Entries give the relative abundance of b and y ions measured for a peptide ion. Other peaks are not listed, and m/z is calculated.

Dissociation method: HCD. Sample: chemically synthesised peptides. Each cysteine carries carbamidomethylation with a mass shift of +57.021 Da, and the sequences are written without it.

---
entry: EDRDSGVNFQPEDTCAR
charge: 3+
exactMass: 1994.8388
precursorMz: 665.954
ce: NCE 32
mz_values: [175.12, 246.16, 406.19, 424.68, 437.19, 488.71, 507.23, 510.72, 516.20, 603.24, 622.26, 660.26, 697.31, 751.30, 759.33, 848.36, 873.37, 976.42, 1020.44, 1123.48, 1148.50]
intensity_values: [8.00, 2.00, 3.00, 23.00, 3.00, 2.00, 15.00, 7.00, 2.00, 2.00, 15.00, 14.00, 2.00, 11.00, 20.00, 100.00, 38.99, 3.00, 9.00, 1.00, 8.00]
annotation: ["y1", "y2", "y3", "y7(2+)", "b8(2+)", "y8(2+)", "y4", "b9(2+)", "b4", "b5", "y5", "b6", "y12(2+)", "y6", "b7", "y7", "b8", "y8", "b9", "y9", "b10"]

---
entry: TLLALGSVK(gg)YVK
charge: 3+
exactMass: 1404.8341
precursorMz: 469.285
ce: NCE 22
mz_values: [147.11, 215.14, 246.18, 326.19, 328.22, 375.73, 399.26, 409.24, 419.25, 447.76, 504.30, 512.34, 539.82, 596.36, 651.38, 652.90, 656.40, 750.45, 837.48, 894.50, 1007.59, 1078.63]
intensity_values: [8.00, 34.01, 3.00, 2.00, 4.00, 2.00, 5.00, 6.00, 2.00, 5.00, 25.00, 1.00, 24.00, 100.00, 12.00, 9.00, 2.00, 3.00, 5.00, 17.00, 8.00, 2.00]
annotation: ["y1", "b2", "y2", "y4(2+)", "b3", "y5(2+)", "b4", "y3", "y6(2+)", "y7(2+)", "y8(2+)", "b5", "y9(2+)", "y10(2+)", "y4", "y11(2+)", "b7", "y5", "y6", "y7", "y8", "y9"]

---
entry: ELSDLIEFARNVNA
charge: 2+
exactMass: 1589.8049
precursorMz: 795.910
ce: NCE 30
mz_values: [204.10, 243.13, 330.17, 445.19, 558.28, 573.31, 644.35, 644.83, 791.42, 920.46, 1033.54, 1146.63, 1174.61, 1261.65, 1288.65, 1348.69, 1387.72]
intensity_values: [14.00, 24.00, 7.00, 30.00, 32.01, 24.00, 24.00, 8.00, 48.00, 100.00, 62.99, 20.00, 6.00, 14.00, 8.00, 27.00, 6.00]
annotation: ["y2", "b2", "b3", "b4", "b5", "y5", "y6", "b11(2+)", "y7", "y8", "y9", "y10", "b10", "y11", "b11", "y12", "b12"]

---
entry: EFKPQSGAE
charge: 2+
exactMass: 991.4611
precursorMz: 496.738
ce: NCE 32
mz_values: [148.06, 219.10, 276.12, 277.12, 363.15, 405.21, 491.21, 588.26, 630.32, 716.36, 717.36, 774.38, 845.42, 863.43]
intensity_values: [100.00, 28.00, 2.00, 2.00, 6.00, 2.00, 1.00, 16.00, 2.00, 26.00, 9.00, 5.00, 6.00, 2.00]
annotation: ["y1", "y2", "y3", "b2", "y4", "b3", "y5", "y6", "b5", "y7", "b6", "b7", "b8", "y8"]

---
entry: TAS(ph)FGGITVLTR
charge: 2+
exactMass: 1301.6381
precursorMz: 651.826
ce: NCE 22
mz_values: [173.09, 175.12, 276.17, 340.09, 389.25, 487.16, 488.32, 544.18, 565.78, 589.37, 601.30, 702.45, 714.29, 759.47, 816.49, 914.40, 963.56, 1130.56]
intensity_values: [40.99, 8.00, 22.00, 16.00, 48.00, 4.00, 21.00, 5.00, 18.01, 83.01, 6.00, 16.00, 4.00, 46.00, 100.00, 6.00, 34.01, 40.99]
annotation: ["b2", "y1", "y2", "b3", "y3", "b4", "y4", "b5", "y10(2+)", "y5", "y11(2+)", "y6", "b7", "y7", "y8", "b9", "y9", "y10"]

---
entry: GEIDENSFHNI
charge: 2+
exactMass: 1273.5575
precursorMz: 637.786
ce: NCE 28
mz_values: [132.10, 187.07, 246.14, 300.16, 366.18, 383.20, 415.18, 488.21, 530.27, 544.22, 544.75, 617.30, 731.35, 860.39, 975.42, 1029.43, 1088.50, 1143.47]
intensity_values: [3.00, 64.99, 6.00, 12.00, 2.00, 39.99, 7.00, 2.00, 13.00, 3.00, 11.00, 22.00, 33.01, 33.01, 100.00, 2.00, 28.00, 2.00]
annotation: ["y1", "b2", "y2", "b3", "y6(2+)", "y3", "b4", "y8(2+)", "y4", "b5", "y9(2+)", "y5", "y6", "y7", "y8", "b9", "y9", "b10"]

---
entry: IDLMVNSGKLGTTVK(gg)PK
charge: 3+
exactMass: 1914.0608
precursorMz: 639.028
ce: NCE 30
mz_values: [147.11, 229.12, 244.17, 342.20, 473.24, 486.30, 571.85, 615.36, 672.39, 686.42, 721.92, 787.44, 843.98, 844.49, 901.50, 957.57, 1142.69]
intensity_values: [12.00, 72.02, 54.00, 56.98, 7.00, 16.00, 14.00, 22.00, 81.01, 9.00, 100.00, 85.01, 64.01, 97.02, 62.01, 41.99, 8.00]
annotation: ["y1", "b2", "y2", "b3", "b4", "y3", "y10(2+)", "y11(2+)", "y12(2+)", "y5", "y13(2+)", "y14(2+)", "y15(2+)", "y7", "y16(2+)", "y8", "y10"]

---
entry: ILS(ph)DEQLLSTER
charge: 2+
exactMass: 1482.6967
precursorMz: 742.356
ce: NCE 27
mz_values: [175.12, 227.18, 394.17, 405.21, 492.24, 605.33, 718.41, 846.47, 975.51, 1090.54, 1257.54]
intensity_values: [28.00, 37.99, 22.00, 23.00, 100.00, 77.00, 42.99, 50.98, 22.00, 17.00, 74.02]
annotation: ["y1", "b2", "b3", "y3", "y4", "y5", "y6", "y7", "y8", "y9", "y10"]

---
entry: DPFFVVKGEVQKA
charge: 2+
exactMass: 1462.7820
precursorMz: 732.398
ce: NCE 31
mz_values: [213.09, 218.15, 346.21, 360.16, 507.22, 552.82, 606.29, 626.36, 631.34, 674.88, 705.36, 759.44, 858.50, 957.57, 1019.52, 1104.64, 1118.59, 1246.65, 1251.71]
intensity_values: [47.00, 71.00, 17.00, 97.02, 68.02, 27.00, 62.01, 22.00, 56.98, 100.00, 27.00, 52.98, 60.99, 68.99, 22.00, 40.99, 16.00, 28.00, 22.00]
annotation: ["b2", "y2", "y3", "b3", "b4", "y10(2+)", "b5", "y11(2+)", "y6", "y12(2+)", "b6", "y7", "y8", "y9", "b9", "y10", "b10", "b11", "y11"]

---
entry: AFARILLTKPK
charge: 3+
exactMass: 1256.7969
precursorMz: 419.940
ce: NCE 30
mz_values: [147.11, 219.11, 223.63, 237.16, 244.17, 280.17, 336.71, 372.26, 446.25, 473.31, 484.83, 520.35, 556.35, 559.34, 586.39, 593.89, 672.42, 699.48]
intensity_values: [7.00, 8.00, 4.00, 2.00, 64.01, 2.00, 2.00, 8.00, 12.00, 18.01, 5.00, 100.00, 2.00, 18.99, 21.00, 56.01, 16.00, 2.00]
annotation: ["y1", "b2", "b4(2+)", "y4(2+)", "y2", "b5(2+)", "b6(2+)", "y3", "b4", "y4", "y8(2+)", "y9(2+)", "b10(2+)", "b5", "y5", "y10(2+)", "b6", "y6"]

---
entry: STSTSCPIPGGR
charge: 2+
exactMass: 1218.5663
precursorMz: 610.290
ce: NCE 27
mz_values: [175.12, 189.09, 232.14, 276.12, 289.16, 298.68, 377.17, 378.69, 386.21, 422.21, 464.20, 472.73, 499.30, 516.25, 596.35, 624.23, 721.28, 756.38, 834.37, 843.41, 944.46, 1031.49]
intensity_values: [2.00, 14.00, 1.00, 2.00, 4.00, 1.00, 2.00, 7.00, 91.99, 3.00, 4.00, 3.00, 3.00, 9.00, 100.00, 4.00, 2.00, 35.01, 6.00, 35.01, 15.00, 18.01]
annotation: ["y1", "b2", "y2", "b3", "y3", "y6(2+)", "b4", "y7(2+)", "y4", "y8(2+)", "b5", "y9(2+)", "y5", "y10(2+)", "y6", "b6", "b7", "y7", "b8", "y8", "y9", "y10"]

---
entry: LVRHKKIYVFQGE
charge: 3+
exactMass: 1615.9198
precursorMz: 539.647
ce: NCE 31
mz_values: [148.06, 205.08, 213.16, 317.71, 333.14, 369.26, 381.76, 438.30, 480.21, 506.32, 519.83, 569.37, 634.41, 642.90, 706.93, 735.44, 875.59, 1137.73]
intensity_values: [68.02, 74.02, 2.00, 4.00, 6.00, 7.00, 4.00, 9.00, 2.00, 8.00, 12.00, 75.98, 14.00, 100.00, 93.02, 39.99, 2.00, 2.00]
annotation: ["y1", "y2", "b2", "b5(2+)", "y3", "b3", "b6(2+)", "b7(2+)", "y4", "b4", "b8(2+)", "b9(2+)", "b5", "b10(2+)", "b11(2+)", "b12(2+)", "b7", "b9"]